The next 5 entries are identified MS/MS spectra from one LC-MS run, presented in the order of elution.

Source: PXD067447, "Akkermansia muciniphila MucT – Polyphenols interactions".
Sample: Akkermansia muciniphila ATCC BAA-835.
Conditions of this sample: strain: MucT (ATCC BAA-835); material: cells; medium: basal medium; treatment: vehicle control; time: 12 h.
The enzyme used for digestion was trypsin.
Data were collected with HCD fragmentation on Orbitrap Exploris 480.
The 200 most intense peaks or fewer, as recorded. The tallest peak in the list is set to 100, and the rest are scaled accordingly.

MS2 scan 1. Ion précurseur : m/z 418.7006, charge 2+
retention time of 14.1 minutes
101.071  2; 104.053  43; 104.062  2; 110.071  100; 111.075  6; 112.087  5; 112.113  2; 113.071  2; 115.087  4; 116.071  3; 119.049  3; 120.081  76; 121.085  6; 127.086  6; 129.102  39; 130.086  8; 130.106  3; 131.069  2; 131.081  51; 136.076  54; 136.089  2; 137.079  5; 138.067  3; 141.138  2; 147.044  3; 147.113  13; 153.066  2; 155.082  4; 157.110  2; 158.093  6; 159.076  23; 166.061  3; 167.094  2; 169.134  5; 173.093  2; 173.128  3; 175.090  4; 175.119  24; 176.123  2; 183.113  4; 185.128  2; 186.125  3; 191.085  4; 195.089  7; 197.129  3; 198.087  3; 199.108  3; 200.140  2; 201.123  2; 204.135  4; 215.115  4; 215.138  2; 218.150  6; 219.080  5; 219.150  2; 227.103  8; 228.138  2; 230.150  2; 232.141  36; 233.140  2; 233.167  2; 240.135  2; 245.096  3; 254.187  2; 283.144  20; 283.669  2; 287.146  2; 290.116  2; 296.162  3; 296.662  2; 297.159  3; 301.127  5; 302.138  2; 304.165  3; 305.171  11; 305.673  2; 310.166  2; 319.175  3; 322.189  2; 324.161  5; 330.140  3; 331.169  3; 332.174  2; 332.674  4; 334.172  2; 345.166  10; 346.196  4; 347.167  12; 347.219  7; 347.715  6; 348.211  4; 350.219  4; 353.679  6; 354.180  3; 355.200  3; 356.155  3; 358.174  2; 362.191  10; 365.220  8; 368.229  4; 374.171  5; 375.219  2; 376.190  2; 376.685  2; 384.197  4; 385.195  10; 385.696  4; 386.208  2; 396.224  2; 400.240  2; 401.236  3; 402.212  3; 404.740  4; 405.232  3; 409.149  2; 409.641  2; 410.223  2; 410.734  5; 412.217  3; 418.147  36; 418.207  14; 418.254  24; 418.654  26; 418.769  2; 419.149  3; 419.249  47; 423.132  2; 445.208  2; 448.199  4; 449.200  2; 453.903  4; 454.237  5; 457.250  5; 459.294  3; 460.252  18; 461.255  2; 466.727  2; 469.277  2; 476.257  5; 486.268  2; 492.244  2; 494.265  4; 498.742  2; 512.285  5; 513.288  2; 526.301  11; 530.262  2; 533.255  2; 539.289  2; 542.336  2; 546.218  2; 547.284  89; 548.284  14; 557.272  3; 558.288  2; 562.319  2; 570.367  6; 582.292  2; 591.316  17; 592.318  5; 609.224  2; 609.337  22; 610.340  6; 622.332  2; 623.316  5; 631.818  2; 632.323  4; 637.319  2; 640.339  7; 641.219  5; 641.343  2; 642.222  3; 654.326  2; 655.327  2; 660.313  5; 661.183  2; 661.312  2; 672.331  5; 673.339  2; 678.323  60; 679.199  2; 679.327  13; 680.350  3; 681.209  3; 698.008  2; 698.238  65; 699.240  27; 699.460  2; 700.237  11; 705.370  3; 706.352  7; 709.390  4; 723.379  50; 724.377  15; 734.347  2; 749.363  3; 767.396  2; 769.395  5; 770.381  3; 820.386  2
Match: SAMSLDGR
Match confidence: 99%
Runners-up: -
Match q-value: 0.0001 | Protein match: Riboflavin biosynthesis protein RibD (Amuc_0813, B2UQB1) | Observed mass: 835.387 Da | Stretches of unproven order: none
Peak labels: M immonium 104.053; R-17 immonium 112.087; a2 131.081; y1-18 157.110; y1-17 158.093; b2 159.076; y1 175.119; y1 M+1 176.123; y2-17 215.115; y2 232.141; b3 290.116; y3-17 330.140; y3 347.167; y4 460.252; y4 M+1 461.255; y5-17 530.262; y5 547.284; y5 M+1 548.284; y6-18 660.313; y6-18 M+1 661.312; y6 678.323; y6 M+1 679.327; y7 749.363

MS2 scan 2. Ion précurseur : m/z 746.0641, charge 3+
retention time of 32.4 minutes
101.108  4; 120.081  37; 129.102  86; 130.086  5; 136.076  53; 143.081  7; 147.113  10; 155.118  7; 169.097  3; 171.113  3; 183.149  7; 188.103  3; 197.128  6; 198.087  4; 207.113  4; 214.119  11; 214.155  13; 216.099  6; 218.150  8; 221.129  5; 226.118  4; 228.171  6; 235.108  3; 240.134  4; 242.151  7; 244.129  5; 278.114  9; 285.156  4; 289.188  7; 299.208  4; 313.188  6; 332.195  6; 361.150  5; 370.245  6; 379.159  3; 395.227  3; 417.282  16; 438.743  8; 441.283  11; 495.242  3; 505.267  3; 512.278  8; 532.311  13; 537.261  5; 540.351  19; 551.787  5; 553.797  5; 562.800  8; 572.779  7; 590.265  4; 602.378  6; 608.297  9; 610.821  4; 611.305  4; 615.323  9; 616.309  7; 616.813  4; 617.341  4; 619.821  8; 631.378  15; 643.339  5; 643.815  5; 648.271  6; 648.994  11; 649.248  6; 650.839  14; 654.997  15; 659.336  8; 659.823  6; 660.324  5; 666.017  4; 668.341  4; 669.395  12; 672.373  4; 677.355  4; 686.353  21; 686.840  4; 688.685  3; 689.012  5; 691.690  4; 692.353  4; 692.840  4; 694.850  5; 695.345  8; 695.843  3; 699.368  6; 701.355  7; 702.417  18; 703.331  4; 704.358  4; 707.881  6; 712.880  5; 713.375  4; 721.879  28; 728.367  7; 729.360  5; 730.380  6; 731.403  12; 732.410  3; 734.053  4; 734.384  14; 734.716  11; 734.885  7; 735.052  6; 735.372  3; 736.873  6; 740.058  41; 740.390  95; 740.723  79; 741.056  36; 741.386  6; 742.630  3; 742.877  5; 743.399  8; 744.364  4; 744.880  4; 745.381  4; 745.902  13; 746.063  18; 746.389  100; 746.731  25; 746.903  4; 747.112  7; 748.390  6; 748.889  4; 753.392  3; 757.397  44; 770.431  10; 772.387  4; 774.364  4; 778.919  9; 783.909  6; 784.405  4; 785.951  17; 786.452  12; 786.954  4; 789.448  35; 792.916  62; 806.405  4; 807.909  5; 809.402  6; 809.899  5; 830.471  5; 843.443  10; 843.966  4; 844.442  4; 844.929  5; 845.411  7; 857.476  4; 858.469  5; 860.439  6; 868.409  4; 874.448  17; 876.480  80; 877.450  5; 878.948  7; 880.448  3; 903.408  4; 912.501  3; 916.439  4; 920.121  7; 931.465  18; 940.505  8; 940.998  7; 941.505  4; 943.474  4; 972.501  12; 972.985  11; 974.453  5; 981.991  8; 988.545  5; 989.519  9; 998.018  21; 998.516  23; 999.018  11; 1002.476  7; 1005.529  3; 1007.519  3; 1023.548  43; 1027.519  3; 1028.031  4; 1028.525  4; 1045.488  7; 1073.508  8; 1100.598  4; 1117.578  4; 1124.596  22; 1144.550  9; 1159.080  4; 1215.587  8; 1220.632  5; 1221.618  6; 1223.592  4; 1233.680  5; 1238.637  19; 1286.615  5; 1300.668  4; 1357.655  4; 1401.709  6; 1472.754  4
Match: QIDGHDIRAIESAVEAAKNAK
Match confidence: 90%
Runners-up: -
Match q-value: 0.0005 | Protein match: Transketolase (Amuc_0530, B2UNZ8) | Observed mass: 2235.170 Da | Stretches of unproven order: Q1-I2, G4-D6, I7-I10, E15-K18
Peak labels: K immonium 101.108; y1-18 129.102; y1-17 130.086; y1 147.113; a2 214.155; y2 218.150; b2 242.151; y3 332.195; b9-17^2 495.242; b10-17^2 551.787; b11-17^2 616.309; b11-17^2 M+1 616.813; b6-18 648.271; b12-18^2 659.336; b12-17^2 659.823; b12-17^2 M+1 660.324; b12^2 668.341; b13-18^2 694.850; b13-17^2 695.345; b13-17^2 M+1 695.843; y7 731.403; y7 M+1 732.410; p-18^3 740.058; p-17^3 740.390; p-17^3 M+1 740.723; p-17^3 M+2 741.056; p-17^3 M+3 741.386; p^3 746.063; b14^2 753.392; y15^2 785.951; y15^2 M+1 786.452; y15^2 M+2 786.954; b15-17^2 809.402; b15-17^2 M+1 809.899; y8 830.471; y18^2 940.505; y10 988.545; y19^2 998.018; y19^2 M+1 998.516; y19^2 M+2 999.018; y11 1117.578

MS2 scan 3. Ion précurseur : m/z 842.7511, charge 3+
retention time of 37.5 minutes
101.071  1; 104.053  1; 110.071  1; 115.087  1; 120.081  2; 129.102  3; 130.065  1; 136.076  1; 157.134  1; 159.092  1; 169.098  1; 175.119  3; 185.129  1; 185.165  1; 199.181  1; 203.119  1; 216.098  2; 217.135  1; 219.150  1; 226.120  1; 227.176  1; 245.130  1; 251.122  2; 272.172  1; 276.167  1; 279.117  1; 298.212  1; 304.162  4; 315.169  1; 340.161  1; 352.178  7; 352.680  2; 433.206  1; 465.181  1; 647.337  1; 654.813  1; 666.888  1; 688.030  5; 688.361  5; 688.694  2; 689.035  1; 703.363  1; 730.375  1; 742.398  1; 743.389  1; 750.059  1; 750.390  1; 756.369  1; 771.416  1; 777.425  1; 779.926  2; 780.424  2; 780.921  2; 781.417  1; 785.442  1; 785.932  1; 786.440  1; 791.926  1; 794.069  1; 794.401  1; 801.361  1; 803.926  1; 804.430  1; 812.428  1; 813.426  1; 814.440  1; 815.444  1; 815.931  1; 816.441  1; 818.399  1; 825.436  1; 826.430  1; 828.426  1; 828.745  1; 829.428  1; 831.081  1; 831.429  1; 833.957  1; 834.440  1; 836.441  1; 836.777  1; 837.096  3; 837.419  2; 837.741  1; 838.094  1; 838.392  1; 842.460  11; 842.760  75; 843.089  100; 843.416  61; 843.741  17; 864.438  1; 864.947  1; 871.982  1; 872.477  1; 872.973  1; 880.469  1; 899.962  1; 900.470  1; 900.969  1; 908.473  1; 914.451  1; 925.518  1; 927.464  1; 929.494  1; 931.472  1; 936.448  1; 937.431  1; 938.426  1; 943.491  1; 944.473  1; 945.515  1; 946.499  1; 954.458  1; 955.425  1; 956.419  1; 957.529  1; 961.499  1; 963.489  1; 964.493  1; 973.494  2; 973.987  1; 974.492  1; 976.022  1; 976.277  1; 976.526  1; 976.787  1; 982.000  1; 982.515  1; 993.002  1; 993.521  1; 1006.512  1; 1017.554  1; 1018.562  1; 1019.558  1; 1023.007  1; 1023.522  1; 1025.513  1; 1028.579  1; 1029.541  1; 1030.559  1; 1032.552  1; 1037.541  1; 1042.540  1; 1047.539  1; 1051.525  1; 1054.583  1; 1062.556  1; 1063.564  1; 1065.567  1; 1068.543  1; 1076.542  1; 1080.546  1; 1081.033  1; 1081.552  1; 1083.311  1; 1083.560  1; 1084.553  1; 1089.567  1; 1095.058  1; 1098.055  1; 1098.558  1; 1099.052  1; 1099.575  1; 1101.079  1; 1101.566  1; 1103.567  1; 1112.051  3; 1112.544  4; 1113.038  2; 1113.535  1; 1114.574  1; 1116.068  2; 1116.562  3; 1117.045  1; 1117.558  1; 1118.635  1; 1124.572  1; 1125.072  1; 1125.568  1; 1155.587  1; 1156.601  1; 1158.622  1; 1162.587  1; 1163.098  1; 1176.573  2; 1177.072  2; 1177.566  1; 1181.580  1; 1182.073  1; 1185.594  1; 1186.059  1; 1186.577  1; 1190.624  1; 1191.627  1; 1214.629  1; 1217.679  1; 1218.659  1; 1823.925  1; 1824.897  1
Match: FMADVFASRESLAGILDNREER
Match confidence: 90%
Runners-up: -
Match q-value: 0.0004 | Protein match: Tetratricopeptide TPR_2 repeat protein (Amuc_1716, B2UMH8) | Observed mass: 2525.231 Da | Stretches of unproven order: F1-M2, A3-D4, A7-A13, G14-D17, N18-R19
Peak labels: M immonium 104.053; F immonium 120.081; y1 175.119; a2 251.122; b2 279.117; y2 304.162; y5^2 352.178; y5^2 M+1 352.680; y3 433.206; b4 465.181; y15-17^2 864.438; y15-17^2 M+1 864.947; y16-17^2 899.962; y16-17^2 M+1 900.470; y16-17^2 M+2 900.969; y16^2 908.473; y17-17^2 973.494; y17^2 982.000; b19^2 1047.539; y19-17^2 1080.546; y9-18 1083.560; y9 1101.566; b20^2 1112.051; b20^2 M+1 1112.544; b20^2 M+2 1113.038; b20^2 M+3 1113.535; y20-17^2 1116.068; y20-17^2 M+1 1116.562; y20^2 1124.572; y20^2 M+1 1125.072; y20^2 M+2 1125.568; y10-17 1155.587; b21^2 1176.573; b21^2 M+1 1177.072; b21^2 M+2 1177.566; y21-17^2 1181.580; y21-17^2 M+1 1182.073

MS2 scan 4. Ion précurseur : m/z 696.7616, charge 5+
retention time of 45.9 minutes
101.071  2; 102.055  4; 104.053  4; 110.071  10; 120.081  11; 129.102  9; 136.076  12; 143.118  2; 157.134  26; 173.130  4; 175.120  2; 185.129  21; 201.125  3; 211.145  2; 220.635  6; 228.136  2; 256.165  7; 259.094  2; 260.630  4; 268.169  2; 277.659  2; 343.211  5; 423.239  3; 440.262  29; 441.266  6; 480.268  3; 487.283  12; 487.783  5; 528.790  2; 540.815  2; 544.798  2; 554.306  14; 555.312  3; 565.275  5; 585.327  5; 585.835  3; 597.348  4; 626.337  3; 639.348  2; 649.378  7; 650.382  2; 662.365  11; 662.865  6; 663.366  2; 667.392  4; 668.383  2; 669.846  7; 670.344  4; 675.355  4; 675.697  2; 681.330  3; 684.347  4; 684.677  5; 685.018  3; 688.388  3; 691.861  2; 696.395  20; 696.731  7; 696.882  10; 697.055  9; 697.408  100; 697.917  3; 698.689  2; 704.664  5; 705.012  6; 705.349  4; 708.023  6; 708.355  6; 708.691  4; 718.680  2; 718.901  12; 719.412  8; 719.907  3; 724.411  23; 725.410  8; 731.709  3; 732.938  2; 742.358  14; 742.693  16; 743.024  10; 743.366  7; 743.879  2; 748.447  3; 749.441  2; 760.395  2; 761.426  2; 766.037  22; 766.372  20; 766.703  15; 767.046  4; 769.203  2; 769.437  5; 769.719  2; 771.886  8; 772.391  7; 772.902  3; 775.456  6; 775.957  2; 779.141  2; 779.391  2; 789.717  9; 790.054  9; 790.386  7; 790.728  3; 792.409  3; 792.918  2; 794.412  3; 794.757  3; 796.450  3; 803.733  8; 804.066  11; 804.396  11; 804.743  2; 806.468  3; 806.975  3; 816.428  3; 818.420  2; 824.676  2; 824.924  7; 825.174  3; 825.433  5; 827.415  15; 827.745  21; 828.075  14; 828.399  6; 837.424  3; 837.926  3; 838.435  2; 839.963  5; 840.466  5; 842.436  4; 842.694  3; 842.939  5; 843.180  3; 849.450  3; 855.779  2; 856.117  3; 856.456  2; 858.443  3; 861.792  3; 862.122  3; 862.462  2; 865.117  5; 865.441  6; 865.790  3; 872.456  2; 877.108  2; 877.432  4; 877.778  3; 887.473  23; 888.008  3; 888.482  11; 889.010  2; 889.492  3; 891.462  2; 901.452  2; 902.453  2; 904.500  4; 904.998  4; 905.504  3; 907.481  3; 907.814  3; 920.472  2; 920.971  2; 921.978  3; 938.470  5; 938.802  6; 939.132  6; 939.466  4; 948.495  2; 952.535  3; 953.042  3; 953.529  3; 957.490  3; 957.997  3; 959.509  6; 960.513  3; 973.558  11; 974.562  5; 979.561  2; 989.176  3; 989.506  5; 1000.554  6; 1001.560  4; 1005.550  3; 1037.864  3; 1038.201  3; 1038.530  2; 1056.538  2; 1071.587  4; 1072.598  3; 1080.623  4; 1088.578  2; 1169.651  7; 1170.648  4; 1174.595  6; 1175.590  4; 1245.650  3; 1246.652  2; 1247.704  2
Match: LAALFDEHGALDRLQGFVSGHACALYGLNPPAR
Match confidence: 99%
Runners-up: -
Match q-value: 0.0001 | Protein match: Dihydroorotase (pyrC, B2UP66) | Observed mass: 3478.772 Da | Stretches of unproven order: L1-A2, F5-E7, G9-G20, P31-A32
Peak labels: Q immonium 101.071; E immonium 102.055; H immonium 110.071; F immonium 120.081; Y immonium 136.076; a2 157.134; y1 175.120; b2 185.129; y4^2 220.635; internal LN 228.136; b3 256.165; y5^2 277.659; y3 343.211; y4-17 423.239; y4 440.262; y4 M+1 441.266; y5 554.306; y5 M+1 555.312; y6 667.392; y13^2 691.861; y7 724.411; y7 M+1 725.410; b7 760.395; b23^3 803.733; b23^3 M+1 804.066; b23^3 M+2 804.396; b24^3 827.415; b24^3 M+1 827.745; b24^3 M+2 828.075; y25^3 861.792; y25^3 M+1 862.122; y25^3 M+2 862.462; b25^3 865.117; y8 887.473; y8 M+1 888.482; y8 M+2 889.492; y26^3 907.481; y26^3 M+1 907.814; b27^3 938.470; b27^3 M+1 938.802; b27^3 M+2 939.132; b27^3 M+3 939.466; y9 1000.554; y9 M+1 1001.560; y29^3 1037.864; y29^3 M+1 1038.201; y29^3 M+2 1038.530; y10 1071.587; y10 M+1 1072.598; y11 1174.595; y11 M+1 1175.590; y12 1245.650; y12 M+1 1246.652
Further peaks fit a co-eluting peptide: FIREHLYPIPGLLEEMGFSYDPQVGAFKAR, charge 5, m/z 696.96; its peaks: y6 649.378; y7 748.447; b6 796.450; b7 959.509; y9 973.558; b9 1169.651

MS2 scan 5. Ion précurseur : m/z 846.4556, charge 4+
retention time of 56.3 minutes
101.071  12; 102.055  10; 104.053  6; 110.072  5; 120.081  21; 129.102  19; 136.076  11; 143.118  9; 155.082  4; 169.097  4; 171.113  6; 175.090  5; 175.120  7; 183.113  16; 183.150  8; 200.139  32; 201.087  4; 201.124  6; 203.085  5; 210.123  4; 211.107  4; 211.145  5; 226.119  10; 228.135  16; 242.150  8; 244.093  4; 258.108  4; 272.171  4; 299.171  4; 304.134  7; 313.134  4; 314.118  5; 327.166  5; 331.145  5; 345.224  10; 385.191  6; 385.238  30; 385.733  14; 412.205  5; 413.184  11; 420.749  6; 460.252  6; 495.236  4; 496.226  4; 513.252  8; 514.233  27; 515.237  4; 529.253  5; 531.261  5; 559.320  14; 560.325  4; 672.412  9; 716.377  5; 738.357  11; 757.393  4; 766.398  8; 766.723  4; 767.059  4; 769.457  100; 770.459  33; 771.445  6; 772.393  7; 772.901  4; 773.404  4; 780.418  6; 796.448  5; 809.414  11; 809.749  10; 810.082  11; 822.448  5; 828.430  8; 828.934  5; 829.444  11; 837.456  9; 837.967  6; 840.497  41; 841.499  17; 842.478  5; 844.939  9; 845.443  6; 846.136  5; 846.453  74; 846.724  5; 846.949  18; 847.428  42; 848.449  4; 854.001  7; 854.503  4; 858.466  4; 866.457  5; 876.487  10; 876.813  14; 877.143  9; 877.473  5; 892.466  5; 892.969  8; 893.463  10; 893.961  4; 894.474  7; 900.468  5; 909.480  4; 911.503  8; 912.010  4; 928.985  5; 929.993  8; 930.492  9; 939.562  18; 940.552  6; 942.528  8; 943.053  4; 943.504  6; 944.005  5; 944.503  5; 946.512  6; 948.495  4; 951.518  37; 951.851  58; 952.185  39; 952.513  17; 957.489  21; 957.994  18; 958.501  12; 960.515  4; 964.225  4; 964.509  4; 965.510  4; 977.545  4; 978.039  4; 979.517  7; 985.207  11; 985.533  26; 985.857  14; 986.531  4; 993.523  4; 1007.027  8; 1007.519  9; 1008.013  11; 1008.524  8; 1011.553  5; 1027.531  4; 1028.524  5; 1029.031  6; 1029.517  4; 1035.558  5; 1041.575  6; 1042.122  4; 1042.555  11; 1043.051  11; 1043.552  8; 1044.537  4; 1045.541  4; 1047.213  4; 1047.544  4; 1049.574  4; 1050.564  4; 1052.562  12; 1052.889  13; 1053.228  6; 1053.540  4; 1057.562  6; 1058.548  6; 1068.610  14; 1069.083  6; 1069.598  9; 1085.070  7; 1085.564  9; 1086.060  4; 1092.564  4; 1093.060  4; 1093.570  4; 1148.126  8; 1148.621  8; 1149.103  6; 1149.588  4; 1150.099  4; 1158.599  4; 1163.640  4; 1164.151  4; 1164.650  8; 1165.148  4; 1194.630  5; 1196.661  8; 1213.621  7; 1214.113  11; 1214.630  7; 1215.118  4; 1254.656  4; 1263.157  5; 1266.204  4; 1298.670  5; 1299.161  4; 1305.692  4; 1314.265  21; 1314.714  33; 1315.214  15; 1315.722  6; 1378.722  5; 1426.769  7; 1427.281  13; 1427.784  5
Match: QVCVTPGAPGFEDKIRDFIIQEVAPLVDAVR
Match confidence: 99%
Runners-up: -
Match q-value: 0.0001 | Protein match: Peptidase M42 family protein (Amuc_0867, B2UQG5) | Observed mass: 3381.793 Da | Stretches of unproven order: Q1-V2, P6-A8, P9-F11, E12-K14, I15-I20, A29-V30
Peak labels: a1 101.071; E immonium 102.055; F immonium 120.081; internal VA-28 143.118; internal PG 155.082; internal AP 169.097; internal VA 171.113; internal VC-28 175.090; y1 175.120; internal VT-18 183.113; internal PL-28 183.150; a2 200.139; internal VT 201.124; internal VC 203.085; b2-18 210.123; b2-17 211.107; internal PL 211.145; internal PGA 226.119; b2 228.135; internal IQ 242.150; internal QE 258.108; internal CVT 304.134; b3-18 313.134; b3-17 314.118; internal TPGA 327.166; b3 331.145; y3 345.224; y7^2 385.238; b4-18 412.205; b4-17 413.184; y8^2 420.749; y4 460.252; b5-18 513.252; b5-17 514.233; b5-17 M+1 515.237; b5 531.261; y5 559.320; y5 M+1 560.325; y6 672.412; b8-18 738.357; y7 769.457; y7 M+1 770.459; b21^3 772.393; y8 840.497; y8 M+1 841.499; p^4 846.453; b23^3 848.449; y23^3 876.487; y9 939.562; y26^3 951.518; y26^3 M+1 951.851; y26^3 M+2 952.185; y26^3 M+3 952.513; y17^2 977.545; y17^2 M+1 978.039; y27^3 985.207; y27^3 M+1 985.533; b19-18^2 1028.524; b19-18^2 M+1 1029.031; y29^3 1052.562; y29^3 M+1 1052.889; y29^3 M+2 1053.228; y10 1068.610; b20-18^2 1085.070; b20-18^2 M+1 1085.564; b20-18^2 M+2 1086.060; b21-18^2 1149.103; b21-17^2 1149.588; b21-17^2 M+1 1150.099; y20^2 1163.640; y20^2 M+1 1164.151; y20^2 M+2 1164.650; y20^2 M+3 1165.148; y11 1196.661; b22-18^2 1213.621; b22-18^2 M+1 1214.113; b23-18^2 1263.157; b24-18^2 1298.670; y23-17^2 1305.692; y26^2 1426.769; y26^2 M+1 1427.281; y26^2 M+2 1427.784